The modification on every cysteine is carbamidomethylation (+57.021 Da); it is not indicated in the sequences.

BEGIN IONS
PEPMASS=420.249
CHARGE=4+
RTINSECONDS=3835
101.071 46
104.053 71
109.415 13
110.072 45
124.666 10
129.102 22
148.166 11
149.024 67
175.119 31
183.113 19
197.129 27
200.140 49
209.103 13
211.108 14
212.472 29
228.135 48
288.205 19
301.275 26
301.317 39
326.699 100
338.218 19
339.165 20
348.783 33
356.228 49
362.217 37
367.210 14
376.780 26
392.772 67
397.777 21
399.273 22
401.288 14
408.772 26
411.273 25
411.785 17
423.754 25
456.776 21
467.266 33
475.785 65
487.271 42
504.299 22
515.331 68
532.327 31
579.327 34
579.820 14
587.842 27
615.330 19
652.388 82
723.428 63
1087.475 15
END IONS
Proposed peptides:
1. KNLMQLNLAHNILR (confidence 99%)
Modified residues: none; Molecular formula: C73H128N24O19S; Cleavages seen: 10 of 13; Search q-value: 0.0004; From protein: Prolargin (PRELP, P51888); Neutral mass: 1676.967 Da; Cleavage: one end was not made by the enzyme
Labelled peaks:
- immonium Q, 101.071
- immonium M, 104.053
- immonium H, 110.072
- y1, 175.119
- NL-28 internal, 200.140
- AH internal, 209.103
- NL internal, 228.135
- y2, 288.205
- y5^2, 326.699
- b3-18, 338.218
- b3, 356.228
- y6^2, 362.217
- y3, 401.288
- y8-17^2, 467.266
- y8^2, 475.785
- b4, 487.271
- y4, 515.331
- y9^2, 532.327
- y10-17^2, 587.842
- b5, 615.330
- y5, 652.388
- y6, 723.428

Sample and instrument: The sample derives from Homo sapiens. Recorded for this sample: material: articular cartilage; clinical group: normal (Collins grade 0-1); treatment: no treatment; time: 21 days culture; medium: low-glucose phenol red-free DMEM. Cleaved with trypsin. Recorded with HCD fragmentation (instrument: Q Exactive HF-X).